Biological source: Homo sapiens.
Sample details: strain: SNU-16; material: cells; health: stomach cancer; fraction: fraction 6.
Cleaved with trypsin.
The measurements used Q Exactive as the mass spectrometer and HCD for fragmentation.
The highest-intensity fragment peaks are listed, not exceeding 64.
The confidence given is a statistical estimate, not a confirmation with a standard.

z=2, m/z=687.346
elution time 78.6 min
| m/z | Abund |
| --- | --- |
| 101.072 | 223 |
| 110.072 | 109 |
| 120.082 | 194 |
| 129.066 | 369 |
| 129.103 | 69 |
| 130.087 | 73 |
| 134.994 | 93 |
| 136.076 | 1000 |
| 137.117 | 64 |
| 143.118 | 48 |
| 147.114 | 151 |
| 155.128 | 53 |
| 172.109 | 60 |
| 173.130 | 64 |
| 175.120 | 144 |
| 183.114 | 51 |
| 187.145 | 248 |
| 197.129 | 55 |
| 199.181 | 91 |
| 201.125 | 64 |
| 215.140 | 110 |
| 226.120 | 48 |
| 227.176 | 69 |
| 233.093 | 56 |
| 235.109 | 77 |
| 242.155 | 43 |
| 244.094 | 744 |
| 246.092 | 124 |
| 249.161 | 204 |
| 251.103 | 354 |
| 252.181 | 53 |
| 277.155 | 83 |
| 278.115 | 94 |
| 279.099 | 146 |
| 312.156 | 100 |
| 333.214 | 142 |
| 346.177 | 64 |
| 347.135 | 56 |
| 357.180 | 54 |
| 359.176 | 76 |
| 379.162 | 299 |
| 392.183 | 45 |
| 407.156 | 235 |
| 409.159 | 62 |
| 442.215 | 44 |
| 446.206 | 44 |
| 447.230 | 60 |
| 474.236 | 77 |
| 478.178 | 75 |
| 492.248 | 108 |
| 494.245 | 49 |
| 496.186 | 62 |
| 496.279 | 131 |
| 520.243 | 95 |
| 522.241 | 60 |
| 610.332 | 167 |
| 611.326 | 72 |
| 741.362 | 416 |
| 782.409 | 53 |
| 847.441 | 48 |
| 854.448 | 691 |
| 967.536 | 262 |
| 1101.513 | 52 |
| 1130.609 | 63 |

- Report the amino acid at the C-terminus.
  K = lysine.

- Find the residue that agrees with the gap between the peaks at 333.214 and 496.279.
  For a gap of 163.065, the match is tyrosine (Y), with residue mass 163.063.

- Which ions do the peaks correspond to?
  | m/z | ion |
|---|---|
| 147.114 | y1 |
| 333.214 | y3 |
| 496.279 | y4 |
| 741.362 | y6 |
| 854.448 | y7 |
| 967.536 | y8 |
| 1130.609 | y9 |
| 129.066 | b2 |
| 244.094 | b3 |
| 407.156 | b4 |
| 520.243 | b5 |
| 129.103 | y1-18 |
| 130.087 | y1-17 |
| 101.072 | a2 |
| 379.162 | a4 |
| 492.248 | a5 |
| 199.181 | int(II-28) |
| 227.176 | int(II) |
| 233.093 | int(YS-18) |
| 246.092 | int(MN) |
| 249.161 | int(YI-28) |
| 251.103 | int(YS) |
| 277.155 | int(YI) |
| 278.115 | int(NY) |
| 279.099 | int(DY) |
| 359.176 | int(IMN) |
| 392.183 | int(DYI) |
| 496.186 | int(MNYS) |
| 522.241 | int(IMNY) |
| 136.076 | imm. Y |

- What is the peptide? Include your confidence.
  GADYIIMNYSVK (prob. 99%)

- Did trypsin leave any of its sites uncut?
  No site was missed.

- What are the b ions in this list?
  b2, b3, b4 and b5.

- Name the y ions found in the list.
  y1, y3, y4, y6, y7, y8 and y9.

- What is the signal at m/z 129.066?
  m/z 129.066 is due to b2, that is, the first 2 residues (GA), charge 1+.